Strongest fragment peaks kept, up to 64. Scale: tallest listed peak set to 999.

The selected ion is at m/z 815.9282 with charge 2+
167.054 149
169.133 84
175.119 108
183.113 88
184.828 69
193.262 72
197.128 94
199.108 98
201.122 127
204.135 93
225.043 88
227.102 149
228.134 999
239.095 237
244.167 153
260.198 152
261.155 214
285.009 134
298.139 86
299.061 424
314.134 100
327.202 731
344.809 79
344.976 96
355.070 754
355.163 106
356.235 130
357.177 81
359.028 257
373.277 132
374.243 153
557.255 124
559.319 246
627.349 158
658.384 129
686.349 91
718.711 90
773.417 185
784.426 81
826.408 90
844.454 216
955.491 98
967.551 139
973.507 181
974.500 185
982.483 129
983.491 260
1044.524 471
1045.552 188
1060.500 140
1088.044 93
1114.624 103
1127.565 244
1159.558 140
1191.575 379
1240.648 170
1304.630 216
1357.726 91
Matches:
1. LNVIM[Oxidation]AEADVGQIGGK	99%
Molecular formula: C69H119N19O24S
Precursor error: +1.4 ppm
Share of listed intensity explained: 43%
Backbone bonds with an ion: 12 of 15
Protein: Proline--tRNA ligase (proS, O66690)
Location: 190-205
Marked peaks:
b2	228.134
b3	327.202
y11	1044.524
y12	1191.575
y6	559.319
y12-CH4SO	1127.565
y13	1304.630
y9	844.454
y3	261.155
y8	773.417
y10	973.507
y13-CH4SO	1240.648
y4	374.243
y7	658.384
y10-H2O	955.491
y2	204.135

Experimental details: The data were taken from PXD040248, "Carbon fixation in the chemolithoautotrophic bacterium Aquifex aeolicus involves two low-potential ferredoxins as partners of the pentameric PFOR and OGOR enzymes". The sample is from Aquifex aeolicus. Conditions of this sample: strain: VF5; material: cells; medium: SME mineral medium with thiosulfate under H2/CO2; time: late exponential phase; extract: total protein extract (5% SDS), S-Trap digestion. Proteins were subjected to digestion with trypsin. Tandem mass spectra were obtained on Q Exactive by means of HCD fragmentation.